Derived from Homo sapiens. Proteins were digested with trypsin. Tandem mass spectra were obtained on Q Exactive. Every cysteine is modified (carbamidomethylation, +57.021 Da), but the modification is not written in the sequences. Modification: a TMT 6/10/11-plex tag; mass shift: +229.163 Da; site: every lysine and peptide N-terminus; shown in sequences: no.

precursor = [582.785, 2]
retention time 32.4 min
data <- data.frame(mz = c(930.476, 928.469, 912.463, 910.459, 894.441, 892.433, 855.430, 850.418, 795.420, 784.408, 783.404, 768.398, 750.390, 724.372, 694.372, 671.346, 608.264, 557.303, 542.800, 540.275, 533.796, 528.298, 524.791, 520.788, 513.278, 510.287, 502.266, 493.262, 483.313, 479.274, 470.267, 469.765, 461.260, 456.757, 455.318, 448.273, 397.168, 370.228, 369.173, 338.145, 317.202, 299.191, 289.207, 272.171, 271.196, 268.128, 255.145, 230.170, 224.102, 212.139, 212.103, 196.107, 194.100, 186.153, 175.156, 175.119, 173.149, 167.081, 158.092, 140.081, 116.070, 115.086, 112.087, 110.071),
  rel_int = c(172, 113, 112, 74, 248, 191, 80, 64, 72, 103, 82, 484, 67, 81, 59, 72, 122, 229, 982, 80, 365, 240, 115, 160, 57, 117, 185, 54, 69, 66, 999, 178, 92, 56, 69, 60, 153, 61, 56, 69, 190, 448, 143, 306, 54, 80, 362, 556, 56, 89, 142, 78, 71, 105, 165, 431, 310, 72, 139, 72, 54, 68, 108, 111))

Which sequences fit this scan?
S[Phospho]PNPSTPR, 99%

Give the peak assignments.
230.170	whole tag
768.398	y7
175.119	y1
533.796	precursor-H3PO4++
255.145	y2-NH3
272.171	y2
557.303	y5
397.168	b1
158.092	y1-NH3
608.264	b3
510.287	b3-H3PO4
112.087	imm(R-NH3)
540.275	y5-NH3
671.346	y6
795.420	b6-H3PO4
750.390	y7-H2O
694.372	b5-H3PO4
369.173	a1